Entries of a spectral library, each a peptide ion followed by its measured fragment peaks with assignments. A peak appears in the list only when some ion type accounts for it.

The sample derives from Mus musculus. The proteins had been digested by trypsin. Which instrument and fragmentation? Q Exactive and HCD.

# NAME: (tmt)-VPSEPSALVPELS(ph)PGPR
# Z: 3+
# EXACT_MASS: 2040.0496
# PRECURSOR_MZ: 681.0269
{157.0975, 50} [int(PS-CO)]
{157.1339, 60} [int(AL-CO)]
{167.0819, 412} [int(PS-H2O)]
{175.1193, 55} [y1]
{185.0925, 82} [int(PS)]
{185.1289, 112} [int(AL)]
{185.1652, 72} [int(LV-CO)]
{199.1082, 131} [int(EP-CO)]
{213.1603, 50} [int(LV)]
{227.1031, 148} [int(EP)]
{230.1706, 567} [tag ion]
{238.1190, 145} [int(PSA-H2O)]
{255.1454, 111} [y2-NH3]
{256.1295, 94} [int(PSA)]
{272.1724, 69} [y2]
{296.1248, 58} [int(PSE-H2O)]
{301.2443, 223} [a1]
{314.1350, 53} [int(PSE)]
{329.2393, 584} [b1]
{409.2214, 100} [y4-NH3]
{417.7275, 58} [y8-H3PO4 2+]
{426.2468, 591} [y4]
{495.2687, 57} [y5-H3PO4]
{495.3136, 86} [b3-H2O]
{513.3246, 114} [b3]
{569.2571, 41} [int(PSEPSA)]
{608.3525, 293} [y6-H3PO4]
{614.3723, 126} [a4]
{624.3558, 64} [b4-H2O]
{642.3674, 1000} [b4]
{737.3951, 119} [y7-H3PO4]
{808.4417, 278} [b6-H2O]
{826.4519, 173} [b6]
{834.4482, 986} [y8-H3PO4]
{869.4939, 191} [a7]
{879.4801, 46} [b7-H2O]
{897.4893, 420} [b7]
{932.4247, 59} [y8]
{933.5173, 62} [y9-H3PO4]
{1010.5736, 101} [b8]
Assignment confidence: 0.99

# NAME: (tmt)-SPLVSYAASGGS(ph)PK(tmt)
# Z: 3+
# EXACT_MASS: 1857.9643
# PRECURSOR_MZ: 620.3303
{136.0760, 1000} [imm(Y)]
{145.0613, 32} [int(SG)]
{207.1134, 39} [int(YA-CO)]
{211.1445, 30} [int(PL)]
{213.1580, 27} [int(LV)]
{223.1081, 96} [int(SY-CO)]
{230.1707, 483} [tag ion]
{235.1082, 36} [int(YA)]
{237.1684, 73} [y2 2+]
{251.1031, 54} [int(SY)]
{271.6793, 85} [y3-H3PO4 2+]
{289.2076, 48} [a1]
{300.1899, 203} [y4-H3PO4 2+]
{317.2029, 244} [b1]
{322.1406, 29} [int(SYA)]
{328.7006, 26} [y5-H3PO4 2+]
{372.2165, 36} [y6-H3PO4 2+]
{376.2765, 377} [y1]
{386.2610, 43} [a2]
{473.3295, 738} [y2]
{499.3450, 120} [a3]
{527.3401, 499} [b3]
{542.3516, 47} [y3-H3PO4]
{598.4133, 87} [a4]
{599.3734, 146} [y4-H3PO4]
{626.4088, 362} [b4]
{656.3940, 103} [y5-H3PO4]
{685.4453, 29} [a5]
{695.4301, 580} [b5-H2O]
{713.4409, 509} [b5]
{743.4265, 166} [y6-H3PO4]
{814.4632, 75} [y7-H3PO4]
{848.5091, 53} [a6]
{858.4960, 45} [b6-H2O]
{876.5036, 97} [b6]
{885.5002, 28} [y8-H3PO4]
{947.5421, 68} [b7]
Assignment confidence: 0.99

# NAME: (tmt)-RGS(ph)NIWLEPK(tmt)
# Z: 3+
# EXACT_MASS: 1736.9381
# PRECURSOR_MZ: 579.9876
{159.0920, 464} [imm(W)]
{193.6396, 38} [b1 2+]
{222.1498, 55} [b2 2+]
{230.1706, 423} [tag ion]
{237.1683, 65} [y2 2+]
{256.6611, 240} [b3-H3PO4 2+]
{305.6499, 32} [b3 2+]
{313.6827, 481} [b4-H3PO4 2+]
{362.6712, 59} [b4 2+]
{370.2249, 62} [b5-H3PO4 2+]
{376.2763, 425} [y1]
{419.2135, 72} [b5 2+]
{426.2672, 43} [b2-NH3]
{463.2646, 70} [b6-H3PO4 2+]
{473.3294, 1000} [y2]
{512.3153, 47} [b3-H3PO4]
{519.8071, 36} [b7-H3PO4 2+]
{584.3624, 159} [y3-H2O]
{602.3730, 71} [y3]
{626.3580, 98} [b4-H3PO4]
{715.4563, 75} [y4]
{739.4427, 61} [b5-H3PO4]
{925.5220, 33} [b6-H3PO4]
Assignment confidence: 0.99

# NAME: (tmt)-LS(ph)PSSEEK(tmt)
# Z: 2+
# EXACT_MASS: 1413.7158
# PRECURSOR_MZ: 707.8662
{230.1706, 1000} [tag ion]
{315.2600, 187} [a1]
{343.2549, 178} [b1]
{376.2764, 207} [y1]
{412.2764, 586} [b2-H3PO4]
{482.2586, 17} [a2]
{487.3080, 32} [y2-H2O]
{505.3194, 136} [y2]
{596.3611, 21} [b4-H3PO4]
{616.3508, 16} [y3-H2O]
{634.3631, 42} [y3]
{658.8778, 354} [parent-H3PO4 2+]
{683.3936, 16} [b5-H3PO4]
{721.3936, 71} [y4]
{790.4167, 19} [y5-H2O]
{808.4265, 43} [y5]
{812.4358, 35} [b6-H3PO4]
{887.4672, 43} [y6-H2O]
{905.4788, 246} [y6]
{941.4808, 32} [b7-H3PO4]
{974.4999, 51} [y7-H3PO4]
Assignment confidence: 0.99